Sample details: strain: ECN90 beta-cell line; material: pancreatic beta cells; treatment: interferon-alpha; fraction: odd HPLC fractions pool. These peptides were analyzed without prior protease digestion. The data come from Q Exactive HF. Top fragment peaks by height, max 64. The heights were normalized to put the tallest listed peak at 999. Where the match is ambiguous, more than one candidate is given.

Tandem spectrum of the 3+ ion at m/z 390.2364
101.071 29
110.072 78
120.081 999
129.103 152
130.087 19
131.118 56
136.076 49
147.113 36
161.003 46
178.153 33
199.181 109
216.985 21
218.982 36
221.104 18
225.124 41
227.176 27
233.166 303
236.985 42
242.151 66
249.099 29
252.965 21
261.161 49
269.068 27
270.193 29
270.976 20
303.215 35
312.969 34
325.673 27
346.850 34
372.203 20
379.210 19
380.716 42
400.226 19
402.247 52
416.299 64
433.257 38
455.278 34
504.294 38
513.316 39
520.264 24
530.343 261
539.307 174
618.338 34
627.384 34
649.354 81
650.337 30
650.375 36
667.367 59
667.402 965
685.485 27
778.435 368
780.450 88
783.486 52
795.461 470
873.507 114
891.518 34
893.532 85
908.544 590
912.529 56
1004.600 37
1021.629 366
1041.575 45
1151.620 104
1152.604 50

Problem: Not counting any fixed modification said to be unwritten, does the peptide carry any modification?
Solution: Nope.

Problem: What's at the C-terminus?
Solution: Residue: lysine (K).

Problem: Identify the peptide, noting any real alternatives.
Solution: {"FLLQHNIRK": "99%"}

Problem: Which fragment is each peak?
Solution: y1 147.113 | y2 303.215 | y3 416.299 | y4 530.343 | y5 667.402 | y6 795.461 | y7 908.544 | y8 1021.629 | b2 261.161 | y1-H2O 129.103 | y1-NH3 130.087 | y4-NH3 513.316 | y5-NH3 650.375 | y6-NH3 778.435 | y7-NH3 891.518 | y8-NH3 1004.600 | a2 233.166 | int(LL-CO) 199.181 | int(LL) 227.176 | int(LQ) 242.151 | int(IR) 270.193 | int(LQH) 379.210 | imm Q 101.071 | imm H 110.072 | imm F 120.081

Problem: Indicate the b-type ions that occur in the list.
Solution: b2.

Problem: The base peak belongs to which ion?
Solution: mz=120.081; ion=imm F; description=the immonium ion of phenylalanine